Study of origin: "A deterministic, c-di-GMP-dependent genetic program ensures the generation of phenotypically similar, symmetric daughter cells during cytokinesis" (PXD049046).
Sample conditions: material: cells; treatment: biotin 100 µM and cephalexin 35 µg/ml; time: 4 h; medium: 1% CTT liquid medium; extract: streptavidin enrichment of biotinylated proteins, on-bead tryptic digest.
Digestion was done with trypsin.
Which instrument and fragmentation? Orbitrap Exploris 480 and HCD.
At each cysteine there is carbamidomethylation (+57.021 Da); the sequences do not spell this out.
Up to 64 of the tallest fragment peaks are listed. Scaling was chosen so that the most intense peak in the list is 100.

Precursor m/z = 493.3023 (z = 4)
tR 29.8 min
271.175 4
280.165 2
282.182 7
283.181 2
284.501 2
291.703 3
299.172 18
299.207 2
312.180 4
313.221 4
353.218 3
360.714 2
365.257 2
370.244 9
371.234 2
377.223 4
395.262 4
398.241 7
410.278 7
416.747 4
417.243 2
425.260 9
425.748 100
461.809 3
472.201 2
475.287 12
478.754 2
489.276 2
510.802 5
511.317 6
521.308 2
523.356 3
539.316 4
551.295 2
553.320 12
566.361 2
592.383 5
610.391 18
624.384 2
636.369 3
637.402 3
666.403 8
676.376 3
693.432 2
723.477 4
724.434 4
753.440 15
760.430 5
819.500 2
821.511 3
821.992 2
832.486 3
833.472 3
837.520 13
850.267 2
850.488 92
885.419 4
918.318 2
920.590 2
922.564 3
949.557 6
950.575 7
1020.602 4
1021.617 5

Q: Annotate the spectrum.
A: 312.18 y2, 425.26 y3, 553.32 y4, 666.40 y5, 753.44 y6, 377.22 y6++, 850.49 y7, 425.75 y7++, 949.56 y8, 475.29 y8++, 1020.60 y9, 510.80 y9++, 624.38 y18+++, 610.39 b6, 723.48 b7, 837.52 b9, 511.32 b11++, 832.49 y7-H2O, 833.47 y7-NH3, 416.75 y7-H2O++, 592.38 b6-H2O, 819.50 b9-H2O, 821.51 b17-NH3++, 282.18 PLA internal, 299.17 ALGG internal, 410.28 KPLA internal, 539.32 PSLQI internal, 676.38 PSLQIH internal

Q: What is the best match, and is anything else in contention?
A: VTKPLALGGLAVPSLQIHR (confidence 0.99)

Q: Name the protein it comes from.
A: dihydroneopterin aldolase (HNV28_05780, A0A7Y4IES8), residues 122 to 140 (not unique: other genes encoding it, 1).

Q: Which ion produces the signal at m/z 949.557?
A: m/z 949.557: y8, the last 8 residues (VPSLQIHR), charge 1+.